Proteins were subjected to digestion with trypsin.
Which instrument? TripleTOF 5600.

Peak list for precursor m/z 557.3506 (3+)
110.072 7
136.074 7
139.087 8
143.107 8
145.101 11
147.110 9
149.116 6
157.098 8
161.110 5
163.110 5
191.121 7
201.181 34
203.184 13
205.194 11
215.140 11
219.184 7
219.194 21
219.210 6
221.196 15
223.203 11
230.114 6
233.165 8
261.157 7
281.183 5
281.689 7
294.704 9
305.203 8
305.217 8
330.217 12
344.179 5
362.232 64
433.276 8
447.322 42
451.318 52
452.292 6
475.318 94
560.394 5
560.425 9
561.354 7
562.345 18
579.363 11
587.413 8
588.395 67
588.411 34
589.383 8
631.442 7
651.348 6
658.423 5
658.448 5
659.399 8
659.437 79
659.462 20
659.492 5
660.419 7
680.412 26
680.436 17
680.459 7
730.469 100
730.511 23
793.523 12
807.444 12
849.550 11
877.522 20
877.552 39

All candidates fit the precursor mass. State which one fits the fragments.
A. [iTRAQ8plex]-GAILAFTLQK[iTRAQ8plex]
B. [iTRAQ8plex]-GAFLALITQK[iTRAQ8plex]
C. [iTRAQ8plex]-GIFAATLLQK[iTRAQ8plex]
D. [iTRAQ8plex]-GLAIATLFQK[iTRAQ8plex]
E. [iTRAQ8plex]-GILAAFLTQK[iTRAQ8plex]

E

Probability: 0.99
Marked peaks: 451.318 -> y1 | 680.436 -> y3 | 793.523 -> y4 | 362.232 -> b1 | 475.318 -> b2 | 588.395 -> b3 | 659.437 -> b4 | 730.469 -> b5 | 877.552 -> b6 | 562.345 -> y2-NH3 | 447.322 -> a2 | 631.442 -> a4 | 849.550 -> a6 | 215.140 -> int LT | 230.114 -> int TQ | 233.165 -> int FL-CO | 261.157 -> int FL